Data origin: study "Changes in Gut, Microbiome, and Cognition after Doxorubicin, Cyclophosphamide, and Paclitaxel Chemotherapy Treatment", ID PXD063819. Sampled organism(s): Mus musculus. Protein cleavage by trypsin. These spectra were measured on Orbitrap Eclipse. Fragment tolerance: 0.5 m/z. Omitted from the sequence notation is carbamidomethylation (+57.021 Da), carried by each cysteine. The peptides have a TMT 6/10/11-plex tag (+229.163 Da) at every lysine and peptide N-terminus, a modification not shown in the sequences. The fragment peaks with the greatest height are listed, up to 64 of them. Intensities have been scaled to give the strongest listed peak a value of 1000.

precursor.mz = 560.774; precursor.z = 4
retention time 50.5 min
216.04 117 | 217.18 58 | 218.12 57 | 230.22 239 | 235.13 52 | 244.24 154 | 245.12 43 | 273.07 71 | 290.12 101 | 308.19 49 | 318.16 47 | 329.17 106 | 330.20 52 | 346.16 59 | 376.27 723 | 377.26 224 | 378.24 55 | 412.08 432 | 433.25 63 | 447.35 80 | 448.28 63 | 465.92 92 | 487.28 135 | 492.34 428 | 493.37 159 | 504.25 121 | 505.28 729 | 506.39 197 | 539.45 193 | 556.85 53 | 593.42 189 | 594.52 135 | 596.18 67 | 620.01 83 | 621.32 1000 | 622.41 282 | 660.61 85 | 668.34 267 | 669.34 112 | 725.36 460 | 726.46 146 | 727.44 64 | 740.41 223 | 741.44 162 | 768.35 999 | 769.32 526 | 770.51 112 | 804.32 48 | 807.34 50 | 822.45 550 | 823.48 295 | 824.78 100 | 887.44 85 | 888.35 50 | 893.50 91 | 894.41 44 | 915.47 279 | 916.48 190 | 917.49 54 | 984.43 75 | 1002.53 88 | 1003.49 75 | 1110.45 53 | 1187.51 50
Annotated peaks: y1 at 376.27 | y2 at 505.28 | y3 at 668.34 | y4 at 725.36 | y5 at 822.45 | y6 at 893.50 | y6++ at 447.35 | y8 at 1110.45 | y9++ at 620.01 | b2 at 492.34 | b3 at 621.32 | b4 at 768.35 | b5 at 915.47 | b6 at 1002.53 | b8 at 1187.51 | y2-H2O at 487.28 | b6-H2O at 984.43 | a4 at 740.41 | a5 at 887.44 | b2 13C at 493.37 | y2 13C at 506.39 | b3 13C at 622.41 | y3 13C at 669.34 | y4 13C at 726.46 | b4 13C at 769.32 | y5 13C at 823.48 | y6 13C at 894.41 | b5 13C at 916.48
Best candidate: FDEFFSQGCAPGYEK (very high, 99%)
Monoisotopic mass: 2239.0662 Da; Bonds covered: 13 of 14; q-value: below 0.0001; Measured neutral mass: 2239.067 Da